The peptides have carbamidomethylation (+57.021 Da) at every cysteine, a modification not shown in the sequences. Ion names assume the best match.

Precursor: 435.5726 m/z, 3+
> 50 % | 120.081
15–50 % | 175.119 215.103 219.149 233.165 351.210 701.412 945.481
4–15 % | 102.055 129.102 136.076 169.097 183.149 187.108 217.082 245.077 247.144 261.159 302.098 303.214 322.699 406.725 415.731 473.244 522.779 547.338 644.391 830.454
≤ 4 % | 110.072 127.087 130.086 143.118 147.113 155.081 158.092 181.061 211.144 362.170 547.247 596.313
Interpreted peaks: y1 (175.119), y2 (303.214), y4 (547.338), y5 (644.391), y5++ (322.699), y6 (701.412), y6++ (351.210), y7 (830.454), y7++ (415.731), y8 (945.481), y8++ (473.244), y9++ (522.779), y10++ (596.313), b2 (261.159), y1-NH3 (158.092), y7-H2O++ (406.725), a2 (233.165), GP-CO internal (127.087), GP internal (155.081), PI-CO internal (183.149), VD-CO internal (187.108), PI internal (211.144), VD internal (215.103), DE-CO internal (217.082), FV-CO internal (219.149), DE internal (245.077), FV internal (247.144), DEG internal (302.098), FVD internal (362.170), Imm-E (102.055), Imm-F (120.081)
Possible sequences:
1. IFVDEGPIMKR (99%)
PTMs: none | Formula: C59H97N15O16S | Calculated mass: 1303.6958 Da | Intensity explained: 92% | Bonds covered: 9 of 10 | From protein: Large ribosomal subunit protein uL22 (rplV, B6EPT0) | Organism: Aliivibrio salmonicida | Observed mass: 1303.696 Da | Order not shown by the fragments: I8-M9

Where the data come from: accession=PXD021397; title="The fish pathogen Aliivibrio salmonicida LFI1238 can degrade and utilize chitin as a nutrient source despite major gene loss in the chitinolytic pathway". The material is from Aliivibrio salmonicida LFI1238. Sample conditions: strain: LFI1238; medium: minimal medium with 1% beta-chitin as sole carbon source; time: mid-exponential phase. Enzyme: trypsin. Acquired on Q Exactive with HCD.